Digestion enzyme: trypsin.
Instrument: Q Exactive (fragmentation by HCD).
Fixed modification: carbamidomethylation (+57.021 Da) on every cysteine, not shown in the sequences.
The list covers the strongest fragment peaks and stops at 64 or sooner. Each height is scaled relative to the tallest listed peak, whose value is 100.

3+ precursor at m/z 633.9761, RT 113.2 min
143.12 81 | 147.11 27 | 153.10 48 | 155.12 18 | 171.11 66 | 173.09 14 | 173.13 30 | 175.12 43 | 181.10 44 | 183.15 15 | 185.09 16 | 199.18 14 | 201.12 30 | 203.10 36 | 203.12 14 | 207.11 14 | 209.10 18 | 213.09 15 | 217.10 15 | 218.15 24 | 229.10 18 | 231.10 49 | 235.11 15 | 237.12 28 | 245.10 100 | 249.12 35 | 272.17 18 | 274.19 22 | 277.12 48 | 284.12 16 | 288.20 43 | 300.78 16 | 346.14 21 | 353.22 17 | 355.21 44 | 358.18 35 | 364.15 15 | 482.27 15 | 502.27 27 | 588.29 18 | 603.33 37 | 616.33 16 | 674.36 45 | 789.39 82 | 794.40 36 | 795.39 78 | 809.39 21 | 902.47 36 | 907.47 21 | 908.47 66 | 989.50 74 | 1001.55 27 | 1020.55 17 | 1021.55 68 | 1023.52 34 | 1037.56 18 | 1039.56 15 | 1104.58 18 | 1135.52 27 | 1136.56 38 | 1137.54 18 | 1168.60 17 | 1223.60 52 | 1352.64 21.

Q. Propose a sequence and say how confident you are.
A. VATEFESFSLDATFHAK [99%]

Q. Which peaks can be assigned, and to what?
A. a2 = 143.12; y1 = 147.11; b2-H2O = 153.10; b2 = 171.11; y2-NH3 = 201.12; y2 = 218.15; internal-FES-H2O = 346.14; y3 = 355.21; internal-FES = 364.15; y4 = 502.27; y5 = 603.33; y6 = 674.36; y7 = 789.39; y8 = 902.47; y9 = 989.50; y10 = 1136.56; y11 = 1223.60; y12 = 1352.64

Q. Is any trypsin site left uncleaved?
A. No missed cleavages.

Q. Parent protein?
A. Caspase-3 (Casp3, P55213), residues 243 to 259.

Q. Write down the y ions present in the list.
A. y1, y2, y3, y4, y5, y6, y7, y8, y9, y10, y11 and y12.

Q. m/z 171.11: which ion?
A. The peak at m/z 171.11 is the ion b2, which here means the first 2 residues (VA), charge 1+.